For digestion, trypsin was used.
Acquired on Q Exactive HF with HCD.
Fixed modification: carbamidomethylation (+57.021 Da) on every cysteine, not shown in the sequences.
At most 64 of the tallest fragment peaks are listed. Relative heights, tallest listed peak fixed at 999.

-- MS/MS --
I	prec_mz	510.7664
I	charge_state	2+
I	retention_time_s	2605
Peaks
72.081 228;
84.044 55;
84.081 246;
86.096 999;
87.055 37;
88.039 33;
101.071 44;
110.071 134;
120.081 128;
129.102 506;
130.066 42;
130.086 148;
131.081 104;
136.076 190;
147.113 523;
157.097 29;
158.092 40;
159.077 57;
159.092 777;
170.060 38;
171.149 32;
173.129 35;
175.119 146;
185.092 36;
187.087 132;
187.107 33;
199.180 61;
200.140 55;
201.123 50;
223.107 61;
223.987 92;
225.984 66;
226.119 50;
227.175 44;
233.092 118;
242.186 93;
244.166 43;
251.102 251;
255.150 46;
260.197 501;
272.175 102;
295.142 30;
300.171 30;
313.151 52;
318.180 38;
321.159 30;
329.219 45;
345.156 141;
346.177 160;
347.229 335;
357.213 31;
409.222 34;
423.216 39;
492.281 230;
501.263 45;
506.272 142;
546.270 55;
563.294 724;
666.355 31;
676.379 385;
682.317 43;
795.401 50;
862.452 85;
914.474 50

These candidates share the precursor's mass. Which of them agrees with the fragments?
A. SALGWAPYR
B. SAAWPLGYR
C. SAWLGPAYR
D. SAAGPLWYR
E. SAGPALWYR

Answer: C

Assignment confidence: secure, 99%
Peak annotations:
175.119 y1 +R
409.222 y3 +AY
506.272 y4 +P
563.294 y5 +G
676.379 y6 +L
862.452 y7 +W
159.077 b2 +SA
345.156 b3 +W
158.092 y1-NH3
321.159 y2-NH3
546.270 y5-NH3
423.216 y7-NH3++
131.081 a2
226.119 GPA internal
272.175 WL-CO internal
300.171 WL internal
86.096 L/I immonium
136.076 Y immonium
159.092 W immonium